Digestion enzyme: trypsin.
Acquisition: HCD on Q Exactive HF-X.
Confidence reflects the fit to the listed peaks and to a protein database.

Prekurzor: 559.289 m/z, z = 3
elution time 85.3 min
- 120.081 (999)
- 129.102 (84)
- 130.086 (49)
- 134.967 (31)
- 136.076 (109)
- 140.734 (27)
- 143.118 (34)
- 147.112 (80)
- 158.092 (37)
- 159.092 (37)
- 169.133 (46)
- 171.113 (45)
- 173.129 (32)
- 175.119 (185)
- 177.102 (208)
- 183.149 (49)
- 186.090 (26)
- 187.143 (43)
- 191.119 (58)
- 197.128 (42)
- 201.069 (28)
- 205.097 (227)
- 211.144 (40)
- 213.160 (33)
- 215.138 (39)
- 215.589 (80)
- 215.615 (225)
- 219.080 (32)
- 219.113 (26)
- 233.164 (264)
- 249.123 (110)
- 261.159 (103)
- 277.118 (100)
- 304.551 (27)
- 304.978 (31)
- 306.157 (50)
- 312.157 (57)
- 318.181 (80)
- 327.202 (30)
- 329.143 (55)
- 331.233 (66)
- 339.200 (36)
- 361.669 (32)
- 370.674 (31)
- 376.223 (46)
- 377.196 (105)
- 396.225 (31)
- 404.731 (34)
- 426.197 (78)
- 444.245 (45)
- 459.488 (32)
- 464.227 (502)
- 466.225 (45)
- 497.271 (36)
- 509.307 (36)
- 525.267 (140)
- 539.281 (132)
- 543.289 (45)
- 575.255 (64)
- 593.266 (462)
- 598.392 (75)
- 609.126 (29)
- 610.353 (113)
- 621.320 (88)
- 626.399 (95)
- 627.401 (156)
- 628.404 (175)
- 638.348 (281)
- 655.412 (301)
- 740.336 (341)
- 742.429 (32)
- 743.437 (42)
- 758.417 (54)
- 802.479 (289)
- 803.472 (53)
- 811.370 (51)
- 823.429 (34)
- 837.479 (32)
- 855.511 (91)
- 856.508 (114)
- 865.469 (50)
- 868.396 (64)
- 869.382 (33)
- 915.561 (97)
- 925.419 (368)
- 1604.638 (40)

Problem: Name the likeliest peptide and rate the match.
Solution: LPVDNVLGGAFESAMR [99%]

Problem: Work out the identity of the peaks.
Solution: F immonium (120.081) | internal LG-CO (143.118) | y1-NH3 (158.092) | internal PV-CO (169.133) | internal LG (171.113) | y1 (175.119) | a2 (183.149) | internal AF-CO (191.119) | internal PV (197.128) | b2 (211.144) | internal VL (213.160) | internal AF (219.113) | internal FE-CO (249.123) | internal FE (277.118) | y2 (306.157) | internal PVD (312.157) | internal NVL (327.202) | internal VDN (329.143) | y6-H2O²⁺ (361.669) | y6²⁺ (370.674) | y3 (377.196) | internal PVDN (426.197) | y4 (464.227) | internal PVDNV (525.267) | b5 (539.281) | y5-H2O (575.255) | y5 (593.266) | a6 (610.353) | b6-NH3 (621.320) | b6 (638.348) | y6 (740.336) | y7 (811.370) | a9 (837.479) | b9 (865.469) | y8 (868.396) | y9 (925.419)

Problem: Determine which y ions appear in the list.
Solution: y1, y2, y3, y4, y5, y6, y7, y8 and y9.

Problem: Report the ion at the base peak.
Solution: The peak at m/z 120.081 belongs to F immonium, i.e. the immonium ion of phenylalanine.